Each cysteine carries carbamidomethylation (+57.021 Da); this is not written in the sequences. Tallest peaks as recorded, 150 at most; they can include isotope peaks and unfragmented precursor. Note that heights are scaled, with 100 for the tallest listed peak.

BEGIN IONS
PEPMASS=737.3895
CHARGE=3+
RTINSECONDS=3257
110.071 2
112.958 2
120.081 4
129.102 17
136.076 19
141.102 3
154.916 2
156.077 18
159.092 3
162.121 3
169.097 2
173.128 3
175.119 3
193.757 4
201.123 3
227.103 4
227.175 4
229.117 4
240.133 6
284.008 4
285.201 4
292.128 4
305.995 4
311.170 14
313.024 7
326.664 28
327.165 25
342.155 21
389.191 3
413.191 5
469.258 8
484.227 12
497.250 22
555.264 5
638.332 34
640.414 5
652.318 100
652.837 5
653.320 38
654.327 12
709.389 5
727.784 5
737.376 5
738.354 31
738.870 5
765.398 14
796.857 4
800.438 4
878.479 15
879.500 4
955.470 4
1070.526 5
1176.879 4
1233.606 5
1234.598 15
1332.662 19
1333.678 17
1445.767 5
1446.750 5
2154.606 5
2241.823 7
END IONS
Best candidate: LKEGLVEGEDYVLLPAAAWH, probability 0.99
Modifications: none
Formula: C103H156N24O30
Precursor mass error: +2.1 ppm
Matched intensity: 61%
Bonds covered: 11 of 19
Protein: Ubiquitin carboxyl-terminal hydrolase 11 (USP11, P51784)
Protein positions: 145-164
Measured neutral mass: 2209.147 Da
Order not fixed by the main ion series: L1-V6, E7-D10
Matched peaks: Imm-H at 110.07, Imm-Y at 136.08, PA-CO internal at 141.10, y1 at 156.08, Imm-W at 159.09, PA internal at 169.10, VE-CO internal at 201.12, LL internal at 227.18, VE internal at 229.12, PAA internal at 240.13, PAAA internal at 311.17, y6++ at 326.66, y2 at 342.16, y3 at 413.19, b9-H2O++ at 469.26, y4 at 484.23, PAAAW internal at 497.25, y5 at 555.26, b6 at 640.41, y6 at 652.32, y6 iso1 at 653.32, y6 iso2 at 654.33, y7 at 765.40, y8 at 878.48, b10 at 1070.53, b11 at 1233.61, b12 at 1332.66, b13 at 1445.77

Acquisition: Sample organism: Homo sapiens. Fragmentation: HCD.